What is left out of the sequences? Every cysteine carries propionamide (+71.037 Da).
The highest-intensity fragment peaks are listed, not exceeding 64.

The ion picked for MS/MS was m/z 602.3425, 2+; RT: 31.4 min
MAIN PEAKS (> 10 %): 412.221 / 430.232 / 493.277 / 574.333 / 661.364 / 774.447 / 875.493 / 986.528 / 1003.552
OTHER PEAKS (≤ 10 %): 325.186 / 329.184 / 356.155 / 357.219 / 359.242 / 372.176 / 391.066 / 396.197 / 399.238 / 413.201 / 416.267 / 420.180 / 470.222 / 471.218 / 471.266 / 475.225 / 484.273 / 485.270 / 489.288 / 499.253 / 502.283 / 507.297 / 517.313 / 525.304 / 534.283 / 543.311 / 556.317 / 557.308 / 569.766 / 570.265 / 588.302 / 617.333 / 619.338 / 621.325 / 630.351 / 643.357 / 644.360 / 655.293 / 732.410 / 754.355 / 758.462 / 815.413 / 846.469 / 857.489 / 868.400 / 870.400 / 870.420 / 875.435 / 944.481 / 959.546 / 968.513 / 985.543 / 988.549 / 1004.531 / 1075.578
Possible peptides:
1. TVQTISGTGALR | 99%
Chemical formula: C50H90N16O18 | Error: +7.1 ppm | Bond coverage: 8 of 11 | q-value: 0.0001 | Organism: Homo sapiens | Precursor neutral mass: 1202.670 Da | Specificity: one end was not made by the enzyme | Residues the ladder does not order: T1-V2, A10-R12
Fragment annotation: 359.24: y3, 416.27: y4, 517.31: y5, 574.33: y6, 661.36: y7, 774.45: y8, 875.49: y9, 1003.55: y10, 502.28: y10++, 329.18: b3, 430.23: b4, 543.31: b5, 630.35: b6, 399.24: y4-NH3, 556.32: y6-H2O, 557.31: y6-NH3, 643.36: y7-H2O, 857.49: y9-H2O, 985.54: y10-H2O, 986.53: y10-NH3, 493.28: y10-H2O++, 412.22: b4-H2O, 413.20: b4-NH3, 525.30: b5-H2O

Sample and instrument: The biological source of the sample is Homo sapiens. Sample details: material: cerebral cortex; clinical group: Alzheimer disease; extract: sarkosyl-insoluble fraction. The enzyme used for digestion was trypsin. Acquisition was done on timsTOF Pro.